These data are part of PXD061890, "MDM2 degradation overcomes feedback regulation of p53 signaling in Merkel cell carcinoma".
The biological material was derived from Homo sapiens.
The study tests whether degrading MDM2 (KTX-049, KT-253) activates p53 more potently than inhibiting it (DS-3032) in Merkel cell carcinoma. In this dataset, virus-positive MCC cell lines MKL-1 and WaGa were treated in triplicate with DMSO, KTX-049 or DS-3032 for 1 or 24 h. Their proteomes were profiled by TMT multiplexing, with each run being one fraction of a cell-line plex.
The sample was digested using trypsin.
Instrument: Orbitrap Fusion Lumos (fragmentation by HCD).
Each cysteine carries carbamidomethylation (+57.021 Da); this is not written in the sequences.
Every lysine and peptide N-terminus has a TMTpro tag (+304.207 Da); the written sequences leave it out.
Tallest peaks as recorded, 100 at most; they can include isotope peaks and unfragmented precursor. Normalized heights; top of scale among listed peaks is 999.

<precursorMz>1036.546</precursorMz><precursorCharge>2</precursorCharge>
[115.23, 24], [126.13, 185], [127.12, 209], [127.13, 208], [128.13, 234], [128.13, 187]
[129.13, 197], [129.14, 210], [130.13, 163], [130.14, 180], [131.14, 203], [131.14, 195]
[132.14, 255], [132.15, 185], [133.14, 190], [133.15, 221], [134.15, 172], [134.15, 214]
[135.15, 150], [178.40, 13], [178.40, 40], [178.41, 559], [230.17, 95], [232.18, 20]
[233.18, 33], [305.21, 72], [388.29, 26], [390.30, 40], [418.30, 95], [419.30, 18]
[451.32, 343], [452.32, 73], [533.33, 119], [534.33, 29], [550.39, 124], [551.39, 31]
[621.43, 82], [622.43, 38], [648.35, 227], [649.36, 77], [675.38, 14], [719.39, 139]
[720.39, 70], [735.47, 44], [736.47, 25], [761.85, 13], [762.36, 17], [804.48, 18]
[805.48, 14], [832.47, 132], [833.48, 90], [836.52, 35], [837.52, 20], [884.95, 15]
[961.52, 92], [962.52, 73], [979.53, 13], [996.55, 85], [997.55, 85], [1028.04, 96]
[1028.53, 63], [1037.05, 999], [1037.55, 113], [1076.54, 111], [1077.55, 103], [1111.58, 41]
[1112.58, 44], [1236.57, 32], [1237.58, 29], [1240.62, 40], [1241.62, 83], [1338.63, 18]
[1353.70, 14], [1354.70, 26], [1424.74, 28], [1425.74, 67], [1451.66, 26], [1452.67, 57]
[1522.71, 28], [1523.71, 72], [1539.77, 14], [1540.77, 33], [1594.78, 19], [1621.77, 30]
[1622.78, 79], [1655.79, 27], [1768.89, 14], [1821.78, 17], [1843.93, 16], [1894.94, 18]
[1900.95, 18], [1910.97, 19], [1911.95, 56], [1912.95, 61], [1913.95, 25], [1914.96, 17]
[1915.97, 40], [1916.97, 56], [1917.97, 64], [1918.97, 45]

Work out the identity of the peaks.
451.32 [y1 +K], 550.39 [y2 +V], 621.43 [y3 +A], 735.47 [y4 +N], 836.52 [y5 +T], 996.55 [y6 +C], 1111.58 [y7 +D], 1240.62 [y8 +E], 1353.70 [y9 +I], 1424.74 [y10 +A], 1539.77 [y11 +D], 418.30 [b1 +L], 533.33 [b2 +D], 648.35 [b3 +D], 719.39 [b4 +A], 832.47 [b5 +I], 961.52 [b6 +E], 1076.54 [b7 +D], 1236.57 [b8 +C], 1451.66 [b10 +TN], 1522.71 [b11 +A], 1621.77 [b12 +V], 390.30 [a1], 804.48 [a5], 1028.04 [precursor-NH3++], 305.21 [intact tag], 126.13 [reporter ion], 127.12 [reporter ion], 127.13 [reporter ion], 128.13 [reporter ion], 128.13 [reporter ion], 129.13 [reporter ion], 129.14 [reporter ion], 130.13 [reporter ion], 130.14 [reporter ion], 131.14 [reporter ion], 131.14 [reporter ion], 132.14 [reporter ion], 132.15 [reporter ion], 133.14 [reporter ion], 133.15 [reporter ion], 134.15 [reporter ion], 134.15 [reporter ion], 135.15 [reporter ion], 419.30 [b1 isotope], 452.32 [y1 isotope], 534.33 [b2 isotope], 551.39 [y2 isotope], 622.43 [y3 isotope], 649.36 [b3 isotope], 720.39 [b4 isotope], 736.47 [y4 isotope], 805.48 [a5 isotope], 833.48 [b5 isotope], 837.52 [y5 isotope], 962.52 [b6 isotope], 997.55 [y6 isotope], 1028.53 [precursor-NH3++ isotope], 1077.55 [b7 isotope], 1112.58 [y7 isotope], 1237.58 [b8 isotope]

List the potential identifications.
LDDAIEDCTNAVK
Match confidence: near certain, 99%

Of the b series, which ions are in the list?
b1, b2, b3, b4, b5, b6, b7, b8, b10, b11 and b12.

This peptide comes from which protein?
DnaJ homolog subfamily C member 7 (DNAJC7, Q99615), residues 310 to 322.

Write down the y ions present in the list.
y1, y2, y3, y4, y5, y6, y7, y8, y9, y10 and y11.

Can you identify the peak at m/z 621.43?
Identity of m/z 621.43: y3 - the last 3 residues (AVK), charge 1+.